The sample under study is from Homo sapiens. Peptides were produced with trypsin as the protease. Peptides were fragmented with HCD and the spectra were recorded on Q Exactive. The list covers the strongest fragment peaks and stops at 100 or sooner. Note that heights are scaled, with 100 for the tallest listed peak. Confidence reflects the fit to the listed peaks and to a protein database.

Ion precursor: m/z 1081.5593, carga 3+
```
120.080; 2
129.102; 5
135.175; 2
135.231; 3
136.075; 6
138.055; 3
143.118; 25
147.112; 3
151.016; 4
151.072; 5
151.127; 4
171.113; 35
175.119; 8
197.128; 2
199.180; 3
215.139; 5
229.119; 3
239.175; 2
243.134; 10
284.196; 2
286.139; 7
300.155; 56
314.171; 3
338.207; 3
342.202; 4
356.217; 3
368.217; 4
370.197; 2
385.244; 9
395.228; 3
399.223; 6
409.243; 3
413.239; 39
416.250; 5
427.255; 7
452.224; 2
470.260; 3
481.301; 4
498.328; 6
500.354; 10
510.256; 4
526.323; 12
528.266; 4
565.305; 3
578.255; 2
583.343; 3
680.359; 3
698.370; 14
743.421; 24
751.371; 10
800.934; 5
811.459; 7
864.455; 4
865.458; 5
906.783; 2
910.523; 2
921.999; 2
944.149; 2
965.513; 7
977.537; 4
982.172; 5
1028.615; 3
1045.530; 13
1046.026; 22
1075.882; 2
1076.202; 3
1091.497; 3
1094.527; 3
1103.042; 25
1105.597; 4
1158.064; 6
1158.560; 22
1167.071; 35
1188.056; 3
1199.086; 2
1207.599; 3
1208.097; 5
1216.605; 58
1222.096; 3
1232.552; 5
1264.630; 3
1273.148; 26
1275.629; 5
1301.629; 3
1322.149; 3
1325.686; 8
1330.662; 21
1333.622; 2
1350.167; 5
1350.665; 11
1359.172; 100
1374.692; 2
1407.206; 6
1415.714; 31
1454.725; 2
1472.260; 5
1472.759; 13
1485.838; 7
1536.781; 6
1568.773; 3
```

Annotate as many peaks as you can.
a2	143.118
b2	171.113
y1	175.119
internal-EL-CO	215.139
internal-VE	229.119
internal-EL	243.134
internal-LLG	284.196
internal-LGD	286.139
b3	300.155
internal-ELL-H2O	338.207
internal-VEL	342.202
internal-ELL	356.217
a4	385.244
b4-H2O	395.228
internal-LLGD	399.223
b4	413.239
a5	498.328
y4	500.354
b5	526.323
b6	583.343
b7-H2O	680.359
b7	698.370
y12++	743.421
y13++	800.934
b8	811.459
y14++	865.458
b9	910.523
y15++	921.999
y16++	965.513
y8	1028.615
y17++	1045.530
y17++ M+1	1046.026
precursor-NH3+++	1075.882
y18-NH3++	1094.527
y18++	1103.042
y19-H2O++	1158.064
y19-NH3++	1158.560
y19++	1167.071
y20-H2O++	1207.599
y20-NH3++	1208.097
y20++	1216.605
y21-NH3++	1264.630
y21++	1273.148
y22-NH3++	1322.149
y22++	1330.662
y23-H2O++	1350.167
y23-NH3++	1350.665
y23++	1359.172
y24-NH3++	1407.206
y24++	1415.714
y25++	1472.260
y25++ M+1	1472.759
y12	1485.838
y26++	1536.781

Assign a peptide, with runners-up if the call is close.
AVELLGDIVQN[Deamidated]C[Carbamidomethyl]SLEDSQIEKERDVILR
Reliability: 98%
Runners-up: none in contention

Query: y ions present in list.
y1, y4, y8, y12, y13, y14, y15, y16, y17, y18, y19, y20, y21, y22, y23, y24, y25 and y26.

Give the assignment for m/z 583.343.
The annotation at m/z 583.343 is b6, which stands for the first 6 residues (AVELLG), charge 1+.